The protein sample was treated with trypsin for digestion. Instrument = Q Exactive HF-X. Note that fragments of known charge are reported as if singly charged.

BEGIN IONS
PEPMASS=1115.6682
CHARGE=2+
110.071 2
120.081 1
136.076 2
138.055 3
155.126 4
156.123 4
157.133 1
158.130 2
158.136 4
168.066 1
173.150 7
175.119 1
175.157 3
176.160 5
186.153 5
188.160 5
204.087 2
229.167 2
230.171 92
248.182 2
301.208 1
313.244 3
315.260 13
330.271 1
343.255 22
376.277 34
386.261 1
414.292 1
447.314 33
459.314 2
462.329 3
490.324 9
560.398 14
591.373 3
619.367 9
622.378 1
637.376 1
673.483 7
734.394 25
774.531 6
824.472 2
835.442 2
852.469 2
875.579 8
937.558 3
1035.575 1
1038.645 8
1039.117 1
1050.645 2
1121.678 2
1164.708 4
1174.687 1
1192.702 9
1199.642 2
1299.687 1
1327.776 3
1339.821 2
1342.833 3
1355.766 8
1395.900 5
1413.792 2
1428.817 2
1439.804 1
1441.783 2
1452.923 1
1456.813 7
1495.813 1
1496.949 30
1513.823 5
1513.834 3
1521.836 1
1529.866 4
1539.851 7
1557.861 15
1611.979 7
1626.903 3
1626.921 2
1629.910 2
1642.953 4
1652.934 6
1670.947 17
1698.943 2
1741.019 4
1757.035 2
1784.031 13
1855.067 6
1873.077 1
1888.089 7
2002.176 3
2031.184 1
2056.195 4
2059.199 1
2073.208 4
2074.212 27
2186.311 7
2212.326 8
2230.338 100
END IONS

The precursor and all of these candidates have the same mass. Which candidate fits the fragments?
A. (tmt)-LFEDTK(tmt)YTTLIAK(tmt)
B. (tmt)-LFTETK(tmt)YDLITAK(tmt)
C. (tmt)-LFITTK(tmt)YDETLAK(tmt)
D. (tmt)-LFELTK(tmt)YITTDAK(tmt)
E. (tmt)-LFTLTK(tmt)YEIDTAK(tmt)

Answer A: (tmt)-LFEDTK(tmt)YTTLIAK(tmt). Ion types: b and y; matched: 24 for A, 11 for B, 10 for C, 10 for D and 9 for E.

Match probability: 99%
Fragment matches: {"120.081": "immonium F", "136.076": "immonium Y", "230.171": "whole tag", "315.260": "a1", "343.255": "b1", "376.277": "y1", "447.314": "y2", "459.314": "int TK(tmt)", "462.329": "a2", "490.324": "b2", "560.398": "y3", "591.373": "a3", "619.367": "b3", "622.378": "int TK(tmt)Y", "673.483": "y4", "734.394": "b4", "774.531": "y5", "835.442": "b5", "875.579": "y6", "1038.645": "y7", "1164.708": "a6", "1174.687": "b6-H2O", "1192.702": "b6", "1327.776": "a7", "1355.766": "b7", "1395.900": "y8", "1428.817": "a8", "1456.813": "b8", "1496.949": "y9", "1529.866": "a9", "1539.851": "b9-H2O", "1557.861": "b9", "1611.979": "y10", "1642.953": "a10", "1652.934": "b10-H2O", "1670.947": "b10", "1741.019": "y11", "1784.031": "b11", "1855.067": "b12", "1888.089": "y12", "2230.338": "p"}